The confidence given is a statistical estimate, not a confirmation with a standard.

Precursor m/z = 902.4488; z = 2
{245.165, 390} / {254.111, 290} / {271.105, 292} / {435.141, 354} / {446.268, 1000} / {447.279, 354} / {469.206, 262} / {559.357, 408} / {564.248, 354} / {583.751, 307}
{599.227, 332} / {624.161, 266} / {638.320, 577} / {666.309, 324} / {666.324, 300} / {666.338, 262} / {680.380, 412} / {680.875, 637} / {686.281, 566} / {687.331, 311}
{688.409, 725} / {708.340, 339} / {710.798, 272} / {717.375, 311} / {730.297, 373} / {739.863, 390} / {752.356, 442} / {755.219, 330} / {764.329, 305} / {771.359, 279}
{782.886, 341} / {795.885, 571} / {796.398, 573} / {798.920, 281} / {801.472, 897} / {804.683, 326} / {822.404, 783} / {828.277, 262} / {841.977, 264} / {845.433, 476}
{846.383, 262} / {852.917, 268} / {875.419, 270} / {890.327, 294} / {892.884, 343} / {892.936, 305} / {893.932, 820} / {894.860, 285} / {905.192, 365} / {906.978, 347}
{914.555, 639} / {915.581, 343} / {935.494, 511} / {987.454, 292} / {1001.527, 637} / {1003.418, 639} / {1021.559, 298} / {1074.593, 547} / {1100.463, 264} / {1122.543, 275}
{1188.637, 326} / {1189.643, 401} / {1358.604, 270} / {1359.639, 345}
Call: [+57.0215]-GVGTDENC[+57.0215]LIEILASR
Confidence: likely, 75%
Alternative assignments: nothing close
Observed mass: 1802.883 Da
Peak assignments: {"446.268": "y4", "469.206": "b5-H2O", "559.357": "y5", "688.409": "y6", "708.340": "y12-NH3++", "730.297": "b7", "795.885": "y14++", "801.472": "y7", "845.433": "y15++", "890.327": "b8", "893.932": "prec-NH3++", "914.555": "y8", "1003.418": "b9", "1074.593": "y9", "1188.637": "y10", "1189.643": "y10 isotope", "1358.604": "b12"}

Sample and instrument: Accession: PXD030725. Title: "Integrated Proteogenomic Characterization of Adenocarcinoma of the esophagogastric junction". The sample material stems from Homo sapiens. Conditions of this sample: material: esophagogastric junction tissue. The sample was digested using trypsin. Which instrument? autoflex.